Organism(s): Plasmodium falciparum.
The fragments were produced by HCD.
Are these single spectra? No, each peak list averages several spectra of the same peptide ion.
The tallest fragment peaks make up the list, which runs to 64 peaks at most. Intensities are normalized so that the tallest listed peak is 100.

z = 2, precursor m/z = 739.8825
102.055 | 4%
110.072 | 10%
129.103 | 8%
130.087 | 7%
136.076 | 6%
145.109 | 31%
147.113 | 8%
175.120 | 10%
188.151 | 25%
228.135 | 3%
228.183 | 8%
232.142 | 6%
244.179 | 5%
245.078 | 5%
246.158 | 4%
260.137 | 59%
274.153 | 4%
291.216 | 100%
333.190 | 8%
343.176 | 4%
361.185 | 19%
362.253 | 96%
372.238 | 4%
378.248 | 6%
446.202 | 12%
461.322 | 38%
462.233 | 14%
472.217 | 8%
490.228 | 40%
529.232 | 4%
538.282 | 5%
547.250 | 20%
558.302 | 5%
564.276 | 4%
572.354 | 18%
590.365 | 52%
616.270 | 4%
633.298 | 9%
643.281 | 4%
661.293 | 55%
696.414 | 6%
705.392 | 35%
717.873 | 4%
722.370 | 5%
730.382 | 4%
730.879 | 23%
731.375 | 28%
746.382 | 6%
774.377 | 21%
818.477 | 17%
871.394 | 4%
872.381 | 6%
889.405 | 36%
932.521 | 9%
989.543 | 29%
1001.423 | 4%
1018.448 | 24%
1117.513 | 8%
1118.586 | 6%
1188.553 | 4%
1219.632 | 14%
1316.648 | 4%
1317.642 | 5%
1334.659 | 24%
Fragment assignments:
291.216 → y1 +K(+144.10)
362.253 → y2 +A
461.322 → y3 +V
590.365 → y4 +E
705.392 → y5 +D
818.477 → y6 +L
932.521 → y7 +N
989.543 → y8 +G
1118.586 → y9 +E
1219.632 → y10 +T
260.137 → b1 +(+144.10)-D
361.185 → b2 +T
490.228 → b3 +E
547.250 → b4 +G
661.293 → b5 +N
774.377 → b6 +L
889.405 → b7 +D
1018.448 → b8 +E
1117.513 → b9 +V
1188.553 → b10 +A
572.354 → y4-H2O
343.176 → b2-H2O
472.217 → b3-H2O
643.281 → b5-H2O
871.394 → b7-H2O
872.381 → b7-NH3
1001.423 → b8-NH3
232.142 → a1
333.190 → a2
462.233 → a3
633.298 → a5
746.382 → a6
730.879 → p-H2O^2+
731.375 → p-NH3^2+
228.135 → int(NL)
245.078 → int(DE)
102.055 → immonium E
145.109 → intact tag
Peptide: (+144.10)-DTEGNLDEVAK(+144.10)
Conf.: near certain, 99%
Mods: an iTRAQ 4-plex tag on the N-terminus and an iTRAQ 4-plex tag on K11
Formula: C56[13C]6H103N15[15N]2O24
Calculated monoisotopic mass: 1477.7504 Da
Share of listed intensity explained: 82%
Bonds covered: 10 of 10
Stretches of unproven order: none